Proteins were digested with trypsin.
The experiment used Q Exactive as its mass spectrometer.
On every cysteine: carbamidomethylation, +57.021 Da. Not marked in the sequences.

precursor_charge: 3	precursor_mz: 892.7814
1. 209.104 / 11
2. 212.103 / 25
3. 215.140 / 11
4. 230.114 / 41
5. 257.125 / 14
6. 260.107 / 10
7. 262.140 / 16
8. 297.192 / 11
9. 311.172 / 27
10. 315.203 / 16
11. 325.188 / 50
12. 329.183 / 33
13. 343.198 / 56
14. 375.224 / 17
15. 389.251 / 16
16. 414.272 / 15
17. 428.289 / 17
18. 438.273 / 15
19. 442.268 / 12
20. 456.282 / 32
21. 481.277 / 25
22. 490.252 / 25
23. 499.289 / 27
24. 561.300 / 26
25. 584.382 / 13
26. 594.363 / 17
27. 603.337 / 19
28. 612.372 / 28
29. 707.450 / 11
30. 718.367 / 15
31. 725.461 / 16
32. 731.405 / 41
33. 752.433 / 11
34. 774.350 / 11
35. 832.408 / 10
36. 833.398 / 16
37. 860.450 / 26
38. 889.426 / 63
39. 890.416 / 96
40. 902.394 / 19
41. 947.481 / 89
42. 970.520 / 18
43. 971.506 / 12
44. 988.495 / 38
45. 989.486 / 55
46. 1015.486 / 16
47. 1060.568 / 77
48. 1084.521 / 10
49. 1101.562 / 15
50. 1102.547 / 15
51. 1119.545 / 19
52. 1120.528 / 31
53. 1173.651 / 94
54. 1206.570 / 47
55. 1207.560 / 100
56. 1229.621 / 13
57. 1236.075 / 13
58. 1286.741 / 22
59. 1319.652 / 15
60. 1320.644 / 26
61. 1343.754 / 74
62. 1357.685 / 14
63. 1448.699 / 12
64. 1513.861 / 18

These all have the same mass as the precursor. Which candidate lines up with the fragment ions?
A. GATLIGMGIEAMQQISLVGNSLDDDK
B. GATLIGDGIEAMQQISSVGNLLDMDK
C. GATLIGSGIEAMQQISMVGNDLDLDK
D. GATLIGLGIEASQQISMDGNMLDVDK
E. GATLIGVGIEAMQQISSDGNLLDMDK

Option C. b and y ion matches: 5 for A, 4 for B, 18 for C, 4 for D and 6 for E.

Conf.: very strong
Fragment ions:
889.426	y8
343.198	b4
325.188	b4-H2O
1206.570	y11
230.114	b3
988.495	y9
329.183	int. QIS
456.282	b5
311.172	int. QIS-H2O
490.252	y4
212.103	b3-H2O
1119.545	y10
603.337	y5
970.520	b11
428.289	a5
375.224	y3
262.140	y2
315.203	a4
1319.652	y12
718.367	y6
438.273	b5-H2O
1101.562	b12
1102.547	b12+i
1357.685	b14
1229.621	b13
752.433	b9-H2O
832.408	y7